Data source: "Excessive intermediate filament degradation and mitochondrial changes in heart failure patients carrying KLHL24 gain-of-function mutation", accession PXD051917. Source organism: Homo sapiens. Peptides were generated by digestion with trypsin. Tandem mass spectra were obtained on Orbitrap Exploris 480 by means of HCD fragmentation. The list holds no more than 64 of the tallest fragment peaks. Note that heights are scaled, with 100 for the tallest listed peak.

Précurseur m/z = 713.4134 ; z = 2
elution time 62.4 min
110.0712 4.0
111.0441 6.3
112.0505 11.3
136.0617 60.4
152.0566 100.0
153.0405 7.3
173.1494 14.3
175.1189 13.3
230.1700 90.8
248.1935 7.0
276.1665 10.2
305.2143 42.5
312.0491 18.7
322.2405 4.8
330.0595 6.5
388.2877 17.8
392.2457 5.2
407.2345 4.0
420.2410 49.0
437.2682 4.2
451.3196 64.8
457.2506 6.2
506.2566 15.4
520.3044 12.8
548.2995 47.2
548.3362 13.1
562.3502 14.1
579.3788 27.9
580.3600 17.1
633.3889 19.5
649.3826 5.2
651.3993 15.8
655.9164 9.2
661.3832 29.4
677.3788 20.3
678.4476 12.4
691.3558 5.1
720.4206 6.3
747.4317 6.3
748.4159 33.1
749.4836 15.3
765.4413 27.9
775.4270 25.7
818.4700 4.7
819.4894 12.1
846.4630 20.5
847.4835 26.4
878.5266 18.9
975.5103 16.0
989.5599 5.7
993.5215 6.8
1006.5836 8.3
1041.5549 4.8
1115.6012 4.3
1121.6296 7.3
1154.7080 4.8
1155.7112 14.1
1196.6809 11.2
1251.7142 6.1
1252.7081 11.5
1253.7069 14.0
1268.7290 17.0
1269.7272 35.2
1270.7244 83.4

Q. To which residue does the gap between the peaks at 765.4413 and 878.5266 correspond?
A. A residue mass of 113.0841, that of leucine or isoleucine (L/I), matches the observed gap of 113.0853.

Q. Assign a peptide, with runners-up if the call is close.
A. (tmtpro)-DQINAEK(tmtpro) [confident, 99%]

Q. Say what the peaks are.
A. 305.2143 cleaved tag, 392.2457 a1, 420.2410 b1, 451.3196 y1, 520.3044 a2, 548.2995 b2, 562.3502 y2-H2O, 580.3600 y2, 633.3889 a3, 651.3993 y3, 661.3832 b3, 747.4317 y4-H2O, 748.4159 y4-NH3, 765.4413 y4, 775.4270 b4, 818.4700 a5, 846.4630 b5, 878.5266 y5, 975.5103 b6, 989.5599 y6-NH3, 1006.5836 y6